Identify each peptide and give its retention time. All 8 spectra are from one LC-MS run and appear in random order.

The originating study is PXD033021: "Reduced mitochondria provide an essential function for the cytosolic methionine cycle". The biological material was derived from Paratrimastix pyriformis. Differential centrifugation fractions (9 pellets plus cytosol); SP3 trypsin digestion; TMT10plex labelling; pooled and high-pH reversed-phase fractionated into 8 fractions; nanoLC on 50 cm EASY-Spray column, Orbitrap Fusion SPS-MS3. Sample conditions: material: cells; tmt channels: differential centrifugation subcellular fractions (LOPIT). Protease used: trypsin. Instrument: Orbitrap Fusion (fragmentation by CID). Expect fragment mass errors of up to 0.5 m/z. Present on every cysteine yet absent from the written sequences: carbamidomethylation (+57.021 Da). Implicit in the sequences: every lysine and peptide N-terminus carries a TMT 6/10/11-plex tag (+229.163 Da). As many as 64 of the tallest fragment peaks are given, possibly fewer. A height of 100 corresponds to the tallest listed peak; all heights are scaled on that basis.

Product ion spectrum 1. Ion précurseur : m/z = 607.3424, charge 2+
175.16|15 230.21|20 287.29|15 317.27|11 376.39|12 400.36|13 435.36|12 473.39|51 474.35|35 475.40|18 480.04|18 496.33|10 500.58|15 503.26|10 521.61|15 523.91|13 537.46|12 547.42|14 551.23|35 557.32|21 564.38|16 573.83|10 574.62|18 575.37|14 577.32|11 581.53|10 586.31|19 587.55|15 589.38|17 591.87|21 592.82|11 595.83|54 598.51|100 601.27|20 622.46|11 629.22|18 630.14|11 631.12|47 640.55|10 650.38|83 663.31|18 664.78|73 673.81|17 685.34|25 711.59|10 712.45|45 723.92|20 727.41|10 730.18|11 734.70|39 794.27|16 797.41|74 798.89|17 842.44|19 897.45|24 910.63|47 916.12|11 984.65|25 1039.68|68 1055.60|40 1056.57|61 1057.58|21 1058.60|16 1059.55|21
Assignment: SYAVFLER (99%)
Peaks accounted for:
175.16|15 [y1+] 230.21|20 [?] 287.29|15 [?] 317.27|11 [b1+] 376.39|12 [?] 400.36|13 [?] 435.36|12 [?] 473.39|51 [?] 474.35|35 [?] 475.40|18 [?] 480.04|18 [?] 496.33|10 [?] 500.58|15 [?] 503.26|10 [?] 521.61|15 [?] 523.91|13 [?] 537.46|12 [?] 547.42|14 [?] 551.23|35 [b3+] 557.32|21 [?] 564.38|16 [y4+] 573.83|10 [?] 574.62|18 [?] 575.37|14 [?] 577.32|11 [?] 581.53|10 [?] 586.31|19 [?] 587.55|15 [?] 589.38|17 [?] 591.87|21 [?] 592.82|11 [?] 595.83|54 [?] 598.51|100 [prec-H2O++] 601.27|20 [?] 622.46|11 [?] 629.22|18 [?] 630.14|11 [?] 631.12|47 [?] 640.55|10 [?] 650.38|83 [b4+] 663.31|18 [y5+] 664.78|73 [?] 673.81|17 [?] 685.34|25 [?] 711.59|10 [?] 712.45|45 [?] 723.92|20 [?] 727.41|10 [?] 730.18|11 [?] 734.70|39 [y6+] 794.27|16 [?] 797.41|74 [b5+] 798.89|17 [?] 842.44|19 [?] 897.45|24 [y7+] 910.63|47 [b6+] 916.12|11 [?] 984.65|25 [?] 1039.68|68 [b7+] 1055.60|40 [?] 1056.57|61 [?] 1057.58|21 [?] 1058.60|16 [?] 1059.55|21 [?]
RT: 98.2 min

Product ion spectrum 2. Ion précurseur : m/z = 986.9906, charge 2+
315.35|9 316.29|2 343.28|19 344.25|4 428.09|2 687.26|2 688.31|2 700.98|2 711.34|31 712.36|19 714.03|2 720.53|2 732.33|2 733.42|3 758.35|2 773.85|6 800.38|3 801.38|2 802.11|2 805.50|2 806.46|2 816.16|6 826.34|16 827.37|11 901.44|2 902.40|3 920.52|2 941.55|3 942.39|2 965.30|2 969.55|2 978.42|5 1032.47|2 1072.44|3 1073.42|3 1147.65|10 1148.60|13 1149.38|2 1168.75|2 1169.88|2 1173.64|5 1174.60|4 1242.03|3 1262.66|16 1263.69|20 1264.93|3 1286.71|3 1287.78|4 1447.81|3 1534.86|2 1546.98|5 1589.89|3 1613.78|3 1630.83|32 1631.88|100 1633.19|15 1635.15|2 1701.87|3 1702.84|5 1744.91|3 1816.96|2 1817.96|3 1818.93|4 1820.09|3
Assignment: IPSCLTMDDYYLPR (99%)
Peaks accounted for:
315.35|9 [a1+] 316.29|2 [?] 343.28|19 [b1+] 344.25|4 [?] 428.09|2 [?] 687.26|2 [?] 688.31|2 [?] 700.98|2 [?] 711.34|31 [y5+] 712.36|19 [?] 714.03|2 [?] 720.53|2 [?] 732.33|2 [?] 733.42|3 [?] 758.35|2 [?] 773.85|6 [?] 800.38|3 [b5+] 801.38|2 [?] 802.11|2 [?] 805.50|2 [?] 806.46|2 [?] 816.16|6 [y13++] 826.34|16 [y6+] 827.37|11 [?] 901.44|2 [b6+] 902.40|3 [?] 920.52|2 [?] 941.55|3 [y7+] 942.39|2 [y7+ 13C] 965.30|2 [?] 969.55|2 [?] 978.42|5 [?] 1032.47|2 [?] 1072.44|3 [y8+] 1073.42|3 [?] 1147.65|10 [b8+] 1148.60|13 [?] 1149.38|2 [?] 1168.75|2 [?] 1169.88|2 [?] 1173.64|5 [y9+] 1174.60|4 [?] 1242.03|3 [?] 1262.66|16 [b9+] 1263.69|20 [?] 1264.93|3 [?] 1286.71|3 [y10+] 1287.78|4 [?] 1447.81|3 [?] 1534.86|2 [?] 1546.98|5 [?] 1589.89|3 [?] 1613.78|3 [y13-NH3+] 1630.83|32 [y13+] 1631.88|100 [?] 1633.19|15 [?] 1635.15|2 [?] 1701.87|3 [b12+] 1702.84|5 [?] 1744.91|3 [?] 1816.96|2 [?] 1817.96|3 [?] 1818.93|4 [?] 1820.09|3 [?]
RT: 130.7 min

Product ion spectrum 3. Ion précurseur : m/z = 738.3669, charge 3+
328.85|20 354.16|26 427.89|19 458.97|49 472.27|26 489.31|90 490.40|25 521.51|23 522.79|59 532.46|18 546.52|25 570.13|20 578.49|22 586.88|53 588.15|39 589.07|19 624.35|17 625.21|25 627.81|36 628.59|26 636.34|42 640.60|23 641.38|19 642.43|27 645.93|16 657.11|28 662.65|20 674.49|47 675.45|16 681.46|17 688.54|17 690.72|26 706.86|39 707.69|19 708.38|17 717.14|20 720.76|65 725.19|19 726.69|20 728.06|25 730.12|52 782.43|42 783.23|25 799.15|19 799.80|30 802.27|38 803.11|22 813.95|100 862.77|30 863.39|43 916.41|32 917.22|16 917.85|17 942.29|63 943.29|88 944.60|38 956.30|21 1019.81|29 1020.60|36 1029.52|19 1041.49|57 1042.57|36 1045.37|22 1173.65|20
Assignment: TQSQQNQQVCGHVWQR (99%)
Peaks accounted for:
328.85|20 [?] 354.16|26 [?] 427.89|19 [?] 458.97|49 [?] 472.27|26 [?] 489.31|90 [y3+] 490.40|25 [y3+ 13C] 521.51|23 [y8++] 522.79|59 [?] 532.46|18 [?] 546.52|25 [?] 570.13|20 [?] 578.49|22 [?] 586.88|53 [b8++] 588.15|39 [y4+] 589.07|19 [y4+ 13C] 624.35|17 [?] 625.21|25 [?] 627.81|36 [?] 628.59|26 [?] 636.34|42 [b9++] 640.60|23 [?] 641.38|19 [?] 642.43|27 [?] 645.93|16 [?] 657.11|28 [?] 662.65|20 [?] 674.49|47 [b4+] 675.45|16 [b4+ 13C] 681.46|17 [?] 688.54|17 [?] 690.72|26 [?] 706.86|39 [?] 707.69|19 [?] 708.38|17 [?] 717.14|20 [?] 720.76|65 [?] 725.19|19 [y5+] 726.69|20 [?] 728.06|25 [?] 730.12|52 [?] 782.43|42 [y6+] 783.23|25 [?] 799.15|19 [?] 799.80|30 [?] 802.27|38 [b5+] 803.11|22 [b5+ 13C] 813.95|100 [?] 862.77|30 [?] 863.39|43 [b13++] 916.41|32 [b6+] 917.22|16 [b6+ 13C] 917.85|17 [?] 942.29|63 [y7+] 943.29|88 [?] 944.60|38 [?] 956.30|21 [b14++] 1019.81|29 [b15++] 1020.60|36 [?] 1029.52|19 [?] 1041.49|57 [y8+] 1042.57|36 [y8+ 13C] 1045.37|22 [?] 1173.65|20 [?]
RT: 48.3 min

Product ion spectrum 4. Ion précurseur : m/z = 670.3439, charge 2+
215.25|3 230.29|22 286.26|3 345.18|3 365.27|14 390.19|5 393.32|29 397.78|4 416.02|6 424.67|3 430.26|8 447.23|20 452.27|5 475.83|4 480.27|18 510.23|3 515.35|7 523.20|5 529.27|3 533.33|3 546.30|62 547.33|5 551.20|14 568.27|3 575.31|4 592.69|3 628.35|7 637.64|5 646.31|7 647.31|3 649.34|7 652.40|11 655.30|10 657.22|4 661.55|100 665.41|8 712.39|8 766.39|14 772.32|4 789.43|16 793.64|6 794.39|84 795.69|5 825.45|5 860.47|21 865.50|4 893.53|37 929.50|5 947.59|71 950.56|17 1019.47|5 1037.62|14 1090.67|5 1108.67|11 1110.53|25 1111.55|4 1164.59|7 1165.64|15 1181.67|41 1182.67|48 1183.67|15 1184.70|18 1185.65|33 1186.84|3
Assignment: YSANEVGSAGR (99%)
Peaks accounted for:
215.25|3 [?] 230.29|22 [?] 286.26|3 [y3-NH3+] 345.18|3 [?] 365.27|14 [a1+] 390.19|5 [y4+] 393.32|29 [b1+] 397.78|4 [?] 416.02|6 [?] 424.67|3 [?] 430.26|8 [y5-NH3+] 447.23|20 [y5+] 452.27|5 [a2+] 475.83|4 [?] 480.27|18 [b2+] 510.23|3 [?] 515.35|7 [?] 523.20|5 [?] 529.27|3 [y6-NH3+] 533.33|3 [b3-H2O+] 546.30|62 [y6+] 547.33|5 [y6+ 13C] 551.20|14 [b3+] 568.27|3 [?] 575.31|4 [?] 592.69|3 [?] 628.35|7 [?] 637.64|5 [?] 646.31|7 [?] 647.31|3 [?] 649.34|7 [?] 652.40|11 [?] 655.30|10 [?] 657.22|4 [?] 661.55|100 [prec-H2O++] 665.41|8 [b4+] 712.39|8 [?] 766.39|14 [a5+] 772.32|4 [y8-NH3+] 789.43|16 [y8+] 793.64|6 [?] 794.39|84 [b5+] 795.69|5 [?] 825.45|5 [?] 860.47|21 [y9+] 865.50|4 [a6+] 893.53|37 [b6+] 929.50|5 [y10-H2O+] 947.59|71 [y10+] 950.56|17 [b7+] 1019.47|5 [b8-H2O+] 1037.62|14 [b8+] 1090.67|5 [b9-H2O+] 1108.67|11 [b9+] 1110.53|25 [?] 1111.55|4 [?] 1164.59|7 [?] 1165.64|15 [b10+] 1181.67|41 [?] 1182.67|48 [?] 1183.67|15 [?] 1184.70|18 [?] 1185.65|33 [?] 1186.84|3 [?]
RT: 48.6 min

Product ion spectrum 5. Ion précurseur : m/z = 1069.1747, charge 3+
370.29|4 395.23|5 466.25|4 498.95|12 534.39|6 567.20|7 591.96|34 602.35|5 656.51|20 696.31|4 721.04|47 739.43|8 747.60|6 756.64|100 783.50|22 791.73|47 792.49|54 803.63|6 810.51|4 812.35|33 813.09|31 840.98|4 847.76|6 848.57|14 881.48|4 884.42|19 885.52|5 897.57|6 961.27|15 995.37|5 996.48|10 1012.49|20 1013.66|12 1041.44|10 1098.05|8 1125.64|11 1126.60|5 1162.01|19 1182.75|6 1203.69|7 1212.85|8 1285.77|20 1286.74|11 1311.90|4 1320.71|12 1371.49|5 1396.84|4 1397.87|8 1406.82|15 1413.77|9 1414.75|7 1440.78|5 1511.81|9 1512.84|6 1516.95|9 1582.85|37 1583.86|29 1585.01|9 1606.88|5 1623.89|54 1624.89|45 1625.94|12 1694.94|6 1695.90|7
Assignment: VCLHAADADEEAAPLQCIQTSETAGYR (99%)
Peaks accounted for:
370.29|4 [b4++] 395.23|5 [y3+] 466.25|4 [y4+] 498.95|12 [b7++] 534.39|6 [b8++] 567.20|7 [y5+] 591.96|34 [b9++] 602.35|5 [b3+] 656.51|20 [b10++] 696.31|4 [y6+] 721.04|47 [b11++] 739.43|8 [b4+] 747.60|6 [?] 756.64|100 [b12++] 783.50|22 [y7+] 791.73|47 [b13++] 792.49|54 [?] 803.63|6 [y14-H2O++] 810.51|4 [b5+] 812.35|33 [y14++] 813.09|31 [?] 840.98|4 [?] 847.76|6 [?] 848.57|14 [?] 881.48|4 [b6+] 884.42|19 [y8+] 885.52|5 [y8+ 13C] 897.57|6 [?] 961.27|15 [b16++] 995.37|5 [?] 996.48|10 [b7+] 1012.49|20 [y9+] 1013.66|12 [y9+ 13C] 1041.44|10 [b17++] 1098.05|8 [?] 1125.64|11 [y10+] 1126.60|5 [y10+ 13C] 1162.01|19 [b19++] 1182.75|6 [b9+] 1203.69|7 [?] 1212.85|8 [?] 1285.77|20 [y11+] 1286.74|11 [y11+ 13C] 1311.90|4 [?] 1320.71|12 [?] 1371.49|5 [?] 1396.84|4 [y12-NH3+] 1397.87|8 [?] 1406.82|15 [?] 1413.77|9 [y12+] 1414.75|7 [y12+ 13C] 1440.78|5 [b11+] 1511.81|9 [b12+] 1512.84|6 [b12+ 13C] 1516.95|9 [?] 1582.85|37 [b13+] 1583.86|29 [b13+ 13C] 1585.01|9 [?] 1606.88|5 [y14-NH3+] 1623.89|54 [y14+] 1624.89|45 [y14+ 13C] 1625.94|12 [?] 1694.94|6 [y15+] 1695.90|7 [y15+ 13C]
RT: 102.6 min

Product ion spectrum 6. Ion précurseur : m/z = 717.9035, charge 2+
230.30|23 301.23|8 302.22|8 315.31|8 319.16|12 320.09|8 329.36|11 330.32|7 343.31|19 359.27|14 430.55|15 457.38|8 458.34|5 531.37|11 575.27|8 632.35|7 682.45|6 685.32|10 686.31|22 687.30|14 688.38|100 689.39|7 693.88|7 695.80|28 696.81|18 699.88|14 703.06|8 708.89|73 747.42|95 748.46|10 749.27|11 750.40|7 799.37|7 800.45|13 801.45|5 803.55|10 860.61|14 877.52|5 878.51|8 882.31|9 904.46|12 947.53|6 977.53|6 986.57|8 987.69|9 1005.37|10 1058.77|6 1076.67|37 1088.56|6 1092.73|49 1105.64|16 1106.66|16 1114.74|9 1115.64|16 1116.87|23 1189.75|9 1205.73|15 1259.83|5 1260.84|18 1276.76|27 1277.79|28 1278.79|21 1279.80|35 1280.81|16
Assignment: LSTTDLSEIAR (99%)
Peaks accounted for:
230.30|23 [?] 301.23|8 [?] 302.22|8 [?] 315.31|8 [a1+] 319.16|12 [?] 320.09|8 [?] 329.36|11 [?] 330.32|7 [?] 343.31|19 [b1+] 359.27|14 [y3+] 430.55|15 [b2+] 457.38|8 [?] 458.34|5 [?] 531.37|11 [b3+] 575.27|8 [y5+] 632.35|7 [b4+] 682.45|6 [?] 685.32|10 [?] 686.31|22 [?] 687.30|14 [?] 688.38|100 [y6+] 689.39|7 [y6+ 13C] 693.88|7 [?] 695.80|28 [?] 696.81|18 [?] 699.88|14 [?] 703.06|8 [?] 708.89|73 [prec-H2O++] 747.42|95 [b5+] 748.46|10 [b5+ 13C] 749.27|11 [?] 750.40|7 [?] 799.37|7 [?] 800.45|13 [?] 801.45|5 [?] 803.55|10 [y7+] 860.61|14 [b6+] 877.52|5 [?] 878.51|8 [?] 882.31|9 [?] 904.46|12 [y8+] 947.53|6 [b7+] 977.53|6 [?] 986.57|8 [?] 987.69|9 [y9-H2O+] 1005.37|10 [y9+] 1058.77|6 [b8-H2O+] 1076.67|37 [b8+] 1088.56|6 [?] 1092.73|49 [y10+] 1105.64|16 [?] 1106.66|16 [?] 1114.74|9 [?] 1115.64|16 [?] 1116.87|23 [?] 1189.75|9 [b9+] 1205.73|15 [?] 1259.83|5 [?] 1260.84|18 [b10+] 1276.76|27 [?] 1277.79|28 [?] 1278.79|21 [?] 1279.80|35 [?] 1280.81|16 [?]
RT: 101.2 min

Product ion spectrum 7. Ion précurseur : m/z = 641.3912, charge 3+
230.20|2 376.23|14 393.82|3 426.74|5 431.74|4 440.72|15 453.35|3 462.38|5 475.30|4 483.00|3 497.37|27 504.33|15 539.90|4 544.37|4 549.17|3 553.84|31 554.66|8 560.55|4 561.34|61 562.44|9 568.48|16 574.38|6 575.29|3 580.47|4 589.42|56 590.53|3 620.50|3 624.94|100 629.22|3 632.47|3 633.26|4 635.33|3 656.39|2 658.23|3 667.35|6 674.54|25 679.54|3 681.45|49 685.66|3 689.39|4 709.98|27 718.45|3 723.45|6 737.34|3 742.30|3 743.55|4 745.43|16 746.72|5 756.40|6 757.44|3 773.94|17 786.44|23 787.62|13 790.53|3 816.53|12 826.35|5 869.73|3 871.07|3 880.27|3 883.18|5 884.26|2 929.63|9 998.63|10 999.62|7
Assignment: LNAQSHLLAALGQK (99%)
Peaks accounted for:
230.20|2 [?] 376.23|14 [y1+] 393.82|3 [?] 426.74|5 [?] 431.74|4 [?] 440.72|15 [b6++] 453.35|3 [?] 462.38|5 [?] 475.30|4 [?] 483.00|3 [?] 497.37|27 [b7++] 504.33|15 [y2+] 539.90|4 [?] 544.37|4 [y3-NH3+] 549.17|3 [?] 553.84|31 [b8++] 554.66|8 [?] 560.55|4 [?] 561.34|61 [y3+] 562.44|9 [y3+ 13C] 568.48|16 [?] 574.38|6 [?] 575.29|3 [?] 580.47|4 [?] 589.42|56 [b9++] 590.53|3 [?] 620.50|3 [?] 624.94|100 [b10++] 629.22|3 [?] 632.47|3 [?] 633.26|4 [?] 635.33|3 [?] 656.39|2 [?] 658.23|3 [?] 667.35|6 [?] 674.54|25 [y4+] 679.54|3 [?] 681.45|49 [b11++] 685.66|3 [?] 689.39|4 [?] 709.98|27 [b12++] 718.45|3 [?] 723.45|6 [?] 737.34|3 [?] 742.30|3 [?] 743.55|4 [b5+] 745.43|16 [y5+] 746.72|5 [?] 756.40|6 [?] 757.44|3 [?] 773.94|17 [b13++] 786.44|23 [?] 787.62|13 [?] 790.53|3 [y13++] 816.53|12 [y6+] 826.35|5 [?] 869.73|3 [?] 871.07|3 [?] 880.27|3 [?] 883.18|5 [?] 884.26|2 [?] 929.63|9 [y7+] 998.63|10 [?] 999.62|7 [?]
RT: 101.9 min

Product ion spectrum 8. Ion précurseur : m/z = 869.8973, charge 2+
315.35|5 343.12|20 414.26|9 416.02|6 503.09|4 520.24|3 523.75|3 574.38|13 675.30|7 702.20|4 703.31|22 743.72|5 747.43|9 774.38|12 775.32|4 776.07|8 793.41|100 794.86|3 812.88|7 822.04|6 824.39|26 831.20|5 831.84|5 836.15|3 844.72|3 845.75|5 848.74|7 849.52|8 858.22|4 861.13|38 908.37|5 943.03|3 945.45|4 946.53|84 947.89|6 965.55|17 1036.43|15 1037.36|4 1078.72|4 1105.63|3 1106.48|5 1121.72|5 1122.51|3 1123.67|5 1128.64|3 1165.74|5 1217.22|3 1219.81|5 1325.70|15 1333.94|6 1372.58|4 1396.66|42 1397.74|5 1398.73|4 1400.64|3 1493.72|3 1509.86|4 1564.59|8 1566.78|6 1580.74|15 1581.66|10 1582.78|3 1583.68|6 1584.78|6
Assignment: IACEAGDCLNCAR (99%)
Peaks accounted for:
315.35|5 [a1+] 343.12|20 [b1+] 414.26|9 [b2+] 416.02|6 [?] 503.09|4 [?] 520.24|3 [y4+] 523.75|3 [?] 574.38|13 [b3+] 675.30|7 [a4+] 702.20|4 [?] 703.31|22 [b4+] 743.72|5 [?] 747.43|9 [?] 774.38|12 [b5+] 775.32|4 [?] 776.07|8 [?] 793.41|100 [y6+] 794.86|3 [?] 812.88|7 [?] 822.04|6 [?] 824.39|26 [?] 831.20|5 [?] 831.84|5 [?] 836.15|3 [?] 844.72|3 [?] 845.75|5 [?] 848.74|7 [?] 849.52|8 [?] 858.22|4 [?] 861.13|38 [prec-H2O++] 908.37|5 [y7+] 943.03|3 [?] 945.45|4 [?] 946.53|84 [b7+] 947.89|6 [?] 965.55|17 [y8+] 1036.43|15 [y9+] 1037.36|4 [y9+ 13C] 1078.72|4 [?] 1105.63|3 [?] 1106.48|5 [b8+] 1121.72|5 [?] 1122.51|3 [?] 1123.67|5 [?] 1128.64|3 [?] 1165.74|5 [?] 1217.22|3 [?] 1219.81|5 [?] 1325.70|15 [y11+] 1333.94|6 [?] 1372.58|4 [?] 1396.66|42 [y12+] 1397.74|5 [y12+ 13C] 1398.73|4 [?] 1400.64|3 [?] 1493.72|3 [b11+] 1509.86|4 [?] 1564.59|8 [b12+] 1566.78|6 [?] 1580.74|15 [?] 1581.66|10 [?] 1582.78|3 [?] 1583.68|6 [?] 1584.78|6 [?]
RT: 72.5 min